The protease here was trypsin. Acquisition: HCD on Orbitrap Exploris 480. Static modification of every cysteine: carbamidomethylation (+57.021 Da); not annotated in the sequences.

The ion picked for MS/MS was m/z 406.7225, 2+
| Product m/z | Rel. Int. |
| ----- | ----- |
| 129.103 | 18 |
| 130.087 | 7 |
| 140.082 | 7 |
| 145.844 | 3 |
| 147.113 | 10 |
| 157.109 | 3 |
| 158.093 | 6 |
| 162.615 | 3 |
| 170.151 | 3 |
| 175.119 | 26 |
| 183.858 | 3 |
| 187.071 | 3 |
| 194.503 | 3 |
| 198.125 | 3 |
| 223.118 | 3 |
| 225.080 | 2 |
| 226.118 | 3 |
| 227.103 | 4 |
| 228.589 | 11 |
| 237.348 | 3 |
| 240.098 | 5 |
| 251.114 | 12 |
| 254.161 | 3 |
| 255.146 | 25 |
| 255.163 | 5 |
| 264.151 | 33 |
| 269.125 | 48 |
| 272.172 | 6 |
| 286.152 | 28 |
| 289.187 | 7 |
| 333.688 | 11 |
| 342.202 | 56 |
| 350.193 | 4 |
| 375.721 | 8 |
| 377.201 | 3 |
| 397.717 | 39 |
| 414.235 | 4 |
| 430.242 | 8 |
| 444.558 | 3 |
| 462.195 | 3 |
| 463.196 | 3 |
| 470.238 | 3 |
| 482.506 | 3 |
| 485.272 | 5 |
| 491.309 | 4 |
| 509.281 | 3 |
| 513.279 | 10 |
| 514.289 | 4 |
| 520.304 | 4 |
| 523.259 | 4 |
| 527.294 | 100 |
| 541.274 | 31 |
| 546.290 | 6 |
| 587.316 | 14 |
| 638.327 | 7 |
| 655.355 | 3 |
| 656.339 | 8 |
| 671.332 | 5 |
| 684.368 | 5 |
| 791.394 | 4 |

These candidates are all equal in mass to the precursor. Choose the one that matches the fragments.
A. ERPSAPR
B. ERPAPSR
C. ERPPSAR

A, sequence ERPSAPR. Matched b and y ion counts: 10 for A, 7 for B and 7 for C.

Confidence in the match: 99%
Fragment annotation: 527.294 [y5], 342.202 [y6++], 269.125 [b2-NH3], 397.717 [precursor-H2O++], 264.151 [y5++], 541.274 [b5], 286.152 [b2], 175.119 [y1], 255.146 [y2-NH3], 333.688 [y6-NH3++], 513.279 [a5], 430.242 [y4], 638.327 [b6], 158.093 [y1-NH3], 272.172 [y2], 523.259 [b5-H2O], 509.281 [y5-H2O], 470.238 [b4], 157.109 [y1-H2O], 254.161 [y2-H2O]